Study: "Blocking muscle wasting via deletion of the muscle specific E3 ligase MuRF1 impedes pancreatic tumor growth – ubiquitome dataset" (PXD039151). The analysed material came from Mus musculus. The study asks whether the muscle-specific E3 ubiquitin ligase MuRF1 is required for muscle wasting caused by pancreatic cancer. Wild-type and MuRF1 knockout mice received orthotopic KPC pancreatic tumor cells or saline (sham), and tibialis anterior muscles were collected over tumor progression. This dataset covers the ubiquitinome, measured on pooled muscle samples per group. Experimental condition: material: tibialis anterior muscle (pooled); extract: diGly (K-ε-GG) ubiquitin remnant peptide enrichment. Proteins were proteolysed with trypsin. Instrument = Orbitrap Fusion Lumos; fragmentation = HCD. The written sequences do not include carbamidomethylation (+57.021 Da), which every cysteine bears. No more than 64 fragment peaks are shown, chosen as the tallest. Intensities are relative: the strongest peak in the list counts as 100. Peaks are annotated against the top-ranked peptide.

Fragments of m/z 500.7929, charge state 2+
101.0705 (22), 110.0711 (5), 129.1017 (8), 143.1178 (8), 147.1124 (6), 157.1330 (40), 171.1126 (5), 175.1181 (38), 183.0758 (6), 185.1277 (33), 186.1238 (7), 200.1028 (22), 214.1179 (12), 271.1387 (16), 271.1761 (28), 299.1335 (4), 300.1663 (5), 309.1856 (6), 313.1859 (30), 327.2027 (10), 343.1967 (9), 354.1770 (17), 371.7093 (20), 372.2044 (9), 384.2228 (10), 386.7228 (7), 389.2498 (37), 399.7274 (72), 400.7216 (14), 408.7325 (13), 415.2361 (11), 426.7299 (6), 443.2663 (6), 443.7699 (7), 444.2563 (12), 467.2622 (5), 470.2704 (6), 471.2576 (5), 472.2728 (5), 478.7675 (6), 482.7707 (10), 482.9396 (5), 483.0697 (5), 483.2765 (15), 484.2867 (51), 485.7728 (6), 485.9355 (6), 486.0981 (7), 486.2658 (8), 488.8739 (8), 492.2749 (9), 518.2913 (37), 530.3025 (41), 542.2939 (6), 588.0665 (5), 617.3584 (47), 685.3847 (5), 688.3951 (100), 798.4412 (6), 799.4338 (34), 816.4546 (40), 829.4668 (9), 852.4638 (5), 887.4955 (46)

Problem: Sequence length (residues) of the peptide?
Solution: A total of 8 residues.

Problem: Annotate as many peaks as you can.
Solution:
147.1124 y1 +K
389.2498 y2 +K(+114.04)
518.2913 y3 +E
617.3584 y4 +V
309.1856 y4^2+
688.3951 y5 +A
816.4546 y6 +Q
408.7325 y6^2+
887.4955 y7 +A
185.1277 b2 +IA
313.1859 b3 +Q
384.2228 b4 +A
129.1017 y1-18
798.4412 y6-18
799.4338 y6-17
399.7274 y6-18^2+
157.1330 a2
492.2749 precursor-17^2+
143.1178 internal-AV-28
171.1126 internal-AV
200.1028 internal-AQ
271.1387 internal-AQA
471.2576 internal-VEK(+114.04)
542.2939 internal-AVEK(+114.04)
101.0705 imm(Q)

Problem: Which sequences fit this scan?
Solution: IAQAVEK(+114.04)K
Estimated confidence: 0.98

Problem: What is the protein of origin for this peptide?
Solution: Beta-enolase (Eno3, P21550), residues 328 to 335.

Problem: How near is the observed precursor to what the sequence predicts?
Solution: Theory gives m/z 500.7929; the error is then 0.0 ppm.

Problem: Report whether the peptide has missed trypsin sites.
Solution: It has none.

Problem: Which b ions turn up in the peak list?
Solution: b2, b3 and b4.